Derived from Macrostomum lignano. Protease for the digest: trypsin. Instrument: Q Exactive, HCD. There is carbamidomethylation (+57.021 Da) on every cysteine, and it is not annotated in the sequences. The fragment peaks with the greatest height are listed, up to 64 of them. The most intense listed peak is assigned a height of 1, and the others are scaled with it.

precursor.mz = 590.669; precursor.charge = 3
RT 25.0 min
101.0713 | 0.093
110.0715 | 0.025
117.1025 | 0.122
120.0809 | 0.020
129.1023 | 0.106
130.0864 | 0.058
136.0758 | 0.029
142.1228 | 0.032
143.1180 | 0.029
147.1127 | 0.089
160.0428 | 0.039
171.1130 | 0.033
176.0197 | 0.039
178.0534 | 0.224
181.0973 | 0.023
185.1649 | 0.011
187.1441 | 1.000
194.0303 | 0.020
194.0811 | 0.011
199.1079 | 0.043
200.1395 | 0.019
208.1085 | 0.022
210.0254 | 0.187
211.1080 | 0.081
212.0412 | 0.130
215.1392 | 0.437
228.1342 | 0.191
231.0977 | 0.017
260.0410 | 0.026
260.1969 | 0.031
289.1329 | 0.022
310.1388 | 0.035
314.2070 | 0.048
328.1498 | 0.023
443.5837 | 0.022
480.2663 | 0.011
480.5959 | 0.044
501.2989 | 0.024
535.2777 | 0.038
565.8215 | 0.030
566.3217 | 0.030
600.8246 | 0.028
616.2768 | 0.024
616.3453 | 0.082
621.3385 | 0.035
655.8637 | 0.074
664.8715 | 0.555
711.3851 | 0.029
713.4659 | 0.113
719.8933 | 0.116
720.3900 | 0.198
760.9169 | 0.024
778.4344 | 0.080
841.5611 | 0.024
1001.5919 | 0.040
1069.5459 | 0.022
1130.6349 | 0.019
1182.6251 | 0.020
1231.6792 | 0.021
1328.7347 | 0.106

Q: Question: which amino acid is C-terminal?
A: The residue is lysine (K).

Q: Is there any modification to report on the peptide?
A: No.

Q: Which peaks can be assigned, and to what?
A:
imm(Q): 101.07
y1-H2O: 129.10
y1-NH3: 130.09
y1: 147.11
internal-PT-CO: 171.11
internal-PT-H2O: 181.10
y3++: 187.14
internal-PT: 199.11
internal-VQ-CO: 200.14
b2: 215.14
internal-VQ: 228.13
internal-TE: 231.10
y2: 260.20
internal-CK: 289.13
internal-PTE-H2O: 310.14
b3: 314.21
internal-PTE: 328.15
y8++: 501.30
y9++: 565.82
y9++ isotope: 566.32
internal-PTECK: 616.28
y10++: 616.35
y11-H2O++: 655.86
y11++: 664.87
y6: 713.47
y12-H2O++: 719.89
y12-NH3++: 720.39
y13++: 778.43
y7: 841.56
y8: 1001.59
y9: 1130.63
y10: 1231.68
y11: 1328.73

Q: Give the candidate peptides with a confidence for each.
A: TIVQPTECKPRSLIK
Reliability: near certain